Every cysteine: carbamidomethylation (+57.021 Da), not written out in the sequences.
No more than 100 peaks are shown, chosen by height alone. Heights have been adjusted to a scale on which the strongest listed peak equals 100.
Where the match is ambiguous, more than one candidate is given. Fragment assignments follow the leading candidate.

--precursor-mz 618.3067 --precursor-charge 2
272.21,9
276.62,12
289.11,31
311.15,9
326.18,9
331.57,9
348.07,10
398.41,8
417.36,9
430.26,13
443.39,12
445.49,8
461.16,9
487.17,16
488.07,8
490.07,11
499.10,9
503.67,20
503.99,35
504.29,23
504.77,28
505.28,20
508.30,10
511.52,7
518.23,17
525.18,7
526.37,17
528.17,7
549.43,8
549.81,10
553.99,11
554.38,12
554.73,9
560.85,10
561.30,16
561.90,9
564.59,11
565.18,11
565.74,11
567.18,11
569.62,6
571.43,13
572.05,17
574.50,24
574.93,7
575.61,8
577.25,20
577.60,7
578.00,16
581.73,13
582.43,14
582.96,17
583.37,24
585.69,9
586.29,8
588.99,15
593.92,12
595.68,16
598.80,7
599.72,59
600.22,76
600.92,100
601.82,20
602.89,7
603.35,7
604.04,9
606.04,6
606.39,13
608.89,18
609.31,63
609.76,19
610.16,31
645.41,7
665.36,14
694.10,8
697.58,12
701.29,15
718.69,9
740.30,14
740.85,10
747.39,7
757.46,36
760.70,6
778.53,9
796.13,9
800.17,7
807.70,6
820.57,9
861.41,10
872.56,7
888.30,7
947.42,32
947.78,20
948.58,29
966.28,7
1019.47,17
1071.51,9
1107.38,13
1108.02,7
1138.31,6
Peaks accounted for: p-H2O^2 at 609.31 | b7-H2O at 757.46 | b9 at 947.42 | y2 at 289.11 | y5 at 518.23 | b6-NH3 at 701.29 | y6 at 665.36 | b5 at 571.43 | a4 at 430.26 | y10 at 1107.38 | y10^2 or b5-NH3 at 554.38 | y4 at 461.16 | b3-H2O at 311.15 | y7 at 778.53 | a7 at 747.39
Possible identities: {"KAEEIFGGDNR": "99%"}
Precursor mass error: +3.7 ppm
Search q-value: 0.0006
Measured neutral mass: 1234.599 Da
Stretches of unproven order: A2-E4, G8-D9, N10-R11

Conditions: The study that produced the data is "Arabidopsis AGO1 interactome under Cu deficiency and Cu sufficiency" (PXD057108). Origin (species): Arabidopsis thaliana. The study searches for proteins interacting with ARGONAUTE 1 (AGO1) in Arabidopsis seedlings grown under copper deficiency or copper sufficiency. Twin-Strep-tagged AGO1 complexes from independent transgenic lines were affinity purified and identified by tandem MS, with a TST-GFP line as a control for nonspecific binding. Sample details: strain: Col-0; material: seedlings; time: 12 days growth; extract: Strep-Tactin affinity purification of TST-AGO1 complexes. Proteins were proteolysed with trypsin. Instrument: Orbitrap Fusion; fragmentation: CID. Fragment masses are of low resolution, good to about 0.5 m/z.